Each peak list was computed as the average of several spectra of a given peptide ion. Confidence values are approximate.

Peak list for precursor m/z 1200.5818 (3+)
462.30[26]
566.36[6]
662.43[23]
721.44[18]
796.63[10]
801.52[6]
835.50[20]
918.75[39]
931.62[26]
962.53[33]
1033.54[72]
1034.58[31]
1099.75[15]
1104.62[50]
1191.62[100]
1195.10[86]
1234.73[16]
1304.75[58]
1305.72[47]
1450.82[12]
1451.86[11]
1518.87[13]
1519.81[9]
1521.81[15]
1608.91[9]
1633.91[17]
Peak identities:
  462.30 y4
  662.43 y6 +AE
  962.53 y9 +QTA
  1033.54 y10 +A
  1104.62 y11 +A
  1191.62 y12 +S
  1304.75 y13 +L
  1518.87 y15 +DV
  1633.91 y16 +D
  835.50 b7
  721.44 b6-NH3
  1234.73 b11-NH3
  1450.82 b13-NH3
  1521.81 b14-NH3
  1608.91 b15-NH3
  918.75 b17-H2O^2+
  931.62 y18^2+ or b8-NH3
  1034.58 y10 13C
  1305.72 y13 13C
  1451.86 b13-NH3 13C
  1519.81 y15 13C
Rank 1: QPEQVRPISSESEASIDLDDVLSAAQTAAESAER (confidence 0.90)
PTMs: none
Formula: C148H243N43O61
Explained intensity: 84%
Cleavages seen: 10 of 33

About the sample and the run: The sample was obtained from Zea mays. Which fragmentation method? HCD. Fragment tolerance: 0.5 m/z.